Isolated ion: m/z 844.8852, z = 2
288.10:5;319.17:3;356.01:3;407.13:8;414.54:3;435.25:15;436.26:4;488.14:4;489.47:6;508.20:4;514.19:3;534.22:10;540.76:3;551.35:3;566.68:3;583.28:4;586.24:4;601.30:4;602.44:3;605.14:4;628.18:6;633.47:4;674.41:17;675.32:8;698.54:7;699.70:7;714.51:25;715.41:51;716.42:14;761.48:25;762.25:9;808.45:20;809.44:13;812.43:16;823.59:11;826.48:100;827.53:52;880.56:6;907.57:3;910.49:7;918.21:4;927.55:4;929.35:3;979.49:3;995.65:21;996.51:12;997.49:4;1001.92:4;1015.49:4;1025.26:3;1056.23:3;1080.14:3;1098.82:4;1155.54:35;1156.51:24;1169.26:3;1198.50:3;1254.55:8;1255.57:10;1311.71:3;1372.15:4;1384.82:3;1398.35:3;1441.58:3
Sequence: (+26.02)-GFGFVC(+57.02)FSSPEEATK, 85% / another sequence or form, 15%
PTMs: an acetaldehyde adduct on the N-terminus and carbamidomethylation on C6 | Calculated mass: 1687.7552 Da | Precursor mass error: +0.4 ppm | Bonds covered: 7 of 14 | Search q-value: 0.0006 | Residues the ladder does not order: G1-G3, F7-S8, P10-E12, A13-K15
Assigned peaks:
m/z 319.17: y3
m/z 674.41: y6
m/z 761.48: y7
m/z 995.65: y9
m/z 1155.54: y10
m/z 1254.55: y11
m/z 288.10: b3
m/z 435.25: b4
m/z 534.22: b5
m/z 1015.49: b9
m/z 823.59: b7-H2O
m/z 910.49: b8-H2O
m/z 407.13: a4
m/z 436.26: b4 iso1
m/z 675.32: y6 iso1
m/z 996.51: y9 iso1
m/z 1156.51: y10 iso1

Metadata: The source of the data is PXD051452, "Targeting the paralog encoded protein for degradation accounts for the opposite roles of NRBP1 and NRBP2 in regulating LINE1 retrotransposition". Biological source: Homo sapiens. Proteins were cut into peptides with trypsin. Fragment m/z values are accurate only to about 0.5.